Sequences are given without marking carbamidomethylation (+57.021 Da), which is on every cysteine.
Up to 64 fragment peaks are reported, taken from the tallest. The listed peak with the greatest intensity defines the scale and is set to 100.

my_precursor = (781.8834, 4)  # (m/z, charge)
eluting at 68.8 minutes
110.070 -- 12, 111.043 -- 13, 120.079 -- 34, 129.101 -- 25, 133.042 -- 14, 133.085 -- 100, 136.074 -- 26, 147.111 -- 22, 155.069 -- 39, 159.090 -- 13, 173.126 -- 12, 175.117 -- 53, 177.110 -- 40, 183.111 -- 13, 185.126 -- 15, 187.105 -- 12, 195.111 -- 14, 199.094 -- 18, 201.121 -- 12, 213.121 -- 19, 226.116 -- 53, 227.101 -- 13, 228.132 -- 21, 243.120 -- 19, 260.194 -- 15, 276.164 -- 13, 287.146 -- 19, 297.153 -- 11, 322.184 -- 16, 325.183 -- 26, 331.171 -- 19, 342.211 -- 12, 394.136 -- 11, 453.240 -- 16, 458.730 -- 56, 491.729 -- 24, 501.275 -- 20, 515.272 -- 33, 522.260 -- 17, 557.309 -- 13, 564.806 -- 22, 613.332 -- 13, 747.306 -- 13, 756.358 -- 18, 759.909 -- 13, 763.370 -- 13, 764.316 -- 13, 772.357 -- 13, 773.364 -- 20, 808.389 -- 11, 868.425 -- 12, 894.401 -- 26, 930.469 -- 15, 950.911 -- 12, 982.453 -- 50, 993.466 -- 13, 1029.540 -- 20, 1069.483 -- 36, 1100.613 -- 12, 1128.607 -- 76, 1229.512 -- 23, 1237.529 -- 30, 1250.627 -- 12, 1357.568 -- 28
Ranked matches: {"VVHSEHLNLVPQVQ[+0.9840]SVQCSPEESFAFR": "45%", "VVHSEHLNLVPQ[+0.9840]VQSVQCSPEESFAFR": "25%", "VVHSEHLNLVPQVQSVQCSPEESFAFR picked at isotope +1": "10%"}
Taxon: Homo sapiens; Measured neutral mass: 3123.504 Da
Fragment assignments under the best match: imm(H) = 110.070, imm(F) = 120.079, imm(C(cam)) = 133.042, y(1)+ = 175.117, y(2)+ = 322.184, internal VPQ = 325.183, b(8)++ = 458.730, y(8)++ = 491.729, b(9)++ = 515.272, b(10)++ = 564.806, b(11)++ = 613.332, y(6)+ = 756.358, y(8)+ = 982.453, b(9)+ = 1029.540, y(9)+ = 1069.483, a(10)+ = 1100.613, b(10)+ = 1128.607, y(10)+ = 1229.512, y(11)+ = 1357.568

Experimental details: Species of origin: Homo sapiens. Recorded for this sample: clinical group: histologically normal; time: adult; material: ovary; extract: SDS-PAGE gel protein fractionation; method: gel fractionation, LTQ Orbitrap Elite; fraction: 06. The digestion used trypsin. Fragment ions were generated by HCD.